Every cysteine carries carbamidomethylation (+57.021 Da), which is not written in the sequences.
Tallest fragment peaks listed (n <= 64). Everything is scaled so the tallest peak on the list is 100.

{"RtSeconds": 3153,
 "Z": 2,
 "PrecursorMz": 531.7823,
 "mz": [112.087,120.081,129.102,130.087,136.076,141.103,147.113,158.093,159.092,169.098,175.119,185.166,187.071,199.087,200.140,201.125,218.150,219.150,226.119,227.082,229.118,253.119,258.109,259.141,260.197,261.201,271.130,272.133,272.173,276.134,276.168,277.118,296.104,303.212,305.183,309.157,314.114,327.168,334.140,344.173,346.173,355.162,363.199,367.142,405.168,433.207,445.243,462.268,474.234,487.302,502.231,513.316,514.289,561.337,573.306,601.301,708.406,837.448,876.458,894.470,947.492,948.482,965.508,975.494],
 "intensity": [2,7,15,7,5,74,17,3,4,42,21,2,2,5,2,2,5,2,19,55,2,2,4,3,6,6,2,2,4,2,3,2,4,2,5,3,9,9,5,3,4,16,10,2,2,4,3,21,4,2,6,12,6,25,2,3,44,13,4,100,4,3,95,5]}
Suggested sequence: PAGEFVVSTR (99%)
Formula: C47H75N13O15; Calculated mass: 1061.5506 Da; Precursor mass error: -0.5 ppm; Explained intensity: 73%; Backbone bonds with an ion: 9 of 9; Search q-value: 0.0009; Neutral mass: 1061.550 Da; Peptide ends: one end was not made by the enzyme; Stretches of unproven order: none
Interpreted peaks:
894.470 y8
965.508 y9
141.103 a2
708.406 y6
169.098 b2
561.337 y5
175.119 y1
462.268 y4
226.119 b3
355.162 b4
837.448 y7
363.199 y3
327.168 a4
120.081 Imm-F
502.231 b5
334.140 int GEF
876.458 y8-H2O
346.173 y3-NH3
258.109 int AGE
474.234 a5
433.207 int GEFV
947.492 y9-H2O
158.093 y1-NH3
276.168 y2
948.482 y9-NH3
259.141 y2-NH3
601.301 b6
445.243 y4-NH3
573.306 a6
187.071 int GE
277.118 int EF
112.087 Imm-R-NH3

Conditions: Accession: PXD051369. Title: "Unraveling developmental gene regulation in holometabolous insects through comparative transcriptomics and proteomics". The sample material stems from Bombyx mori. The sample: material: whole animal; time: pupa, day 3 post-pupation; stage: pupa. For digestion, trypsin was used. Precursors were fragmented using HCD; instrument: Orbitrap Exploris 480.